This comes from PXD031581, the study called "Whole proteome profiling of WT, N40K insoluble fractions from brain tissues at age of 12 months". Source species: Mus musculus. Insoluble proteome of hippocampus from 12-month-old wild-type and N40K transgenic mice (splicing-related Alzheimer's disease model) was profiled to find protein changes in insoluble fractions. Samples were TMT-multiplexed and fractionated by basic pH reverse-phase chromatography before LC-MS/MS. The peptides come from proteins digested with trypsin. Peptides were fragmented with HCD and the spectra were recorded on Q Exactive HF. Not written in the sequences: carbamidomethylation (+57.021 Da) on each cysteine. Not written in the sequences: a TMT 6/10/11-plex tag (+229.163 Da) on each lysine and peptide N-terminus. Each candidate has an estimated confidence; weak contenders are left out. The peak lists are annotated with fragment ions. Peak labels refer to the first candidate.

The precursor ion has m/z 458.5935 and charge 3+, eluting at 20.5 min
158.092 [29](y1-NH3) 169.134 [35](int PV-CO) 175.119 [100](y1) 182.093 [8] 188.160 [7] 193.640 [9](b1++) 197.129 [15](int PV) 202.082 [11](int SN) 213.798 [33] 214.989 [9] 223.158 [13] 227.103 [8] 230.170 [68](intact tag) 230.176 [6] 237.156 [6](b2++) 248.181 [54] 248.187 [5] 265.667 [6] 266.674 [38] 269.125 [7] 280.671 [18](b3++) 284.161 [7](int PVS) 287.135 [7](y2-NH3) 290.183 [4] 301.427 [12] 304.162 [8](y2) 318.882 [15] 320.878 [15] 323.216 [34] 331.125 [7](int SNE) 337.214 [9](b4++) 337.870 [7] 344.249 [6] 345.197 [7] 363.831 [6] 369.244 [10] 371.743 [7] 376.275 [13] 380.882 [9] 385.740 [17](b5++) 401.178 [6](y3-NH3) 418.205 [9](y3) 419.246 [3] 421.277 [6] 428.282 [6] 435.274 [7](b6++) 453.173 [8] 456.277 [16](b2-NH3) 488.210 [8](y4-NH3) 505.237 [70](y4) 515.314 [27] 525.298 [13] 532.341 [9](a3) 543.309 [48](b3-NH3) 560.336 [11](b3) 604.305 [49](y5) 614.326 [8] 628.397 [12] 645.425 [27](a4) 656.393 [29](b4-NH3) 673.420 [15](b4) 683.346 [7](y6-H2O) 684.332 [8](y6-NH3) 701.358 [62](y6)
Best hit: RSSLPVSNER 90%
PTMs: only the fixed ones
Mass error: -2.8 ppm
Bonds covered: 9 of 9
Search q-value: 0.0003
Protein match: Vacuolar protein sorting 13D (Vps13d, B1ART2)
Position in protein: 2453-2462
Organism: Mus musculus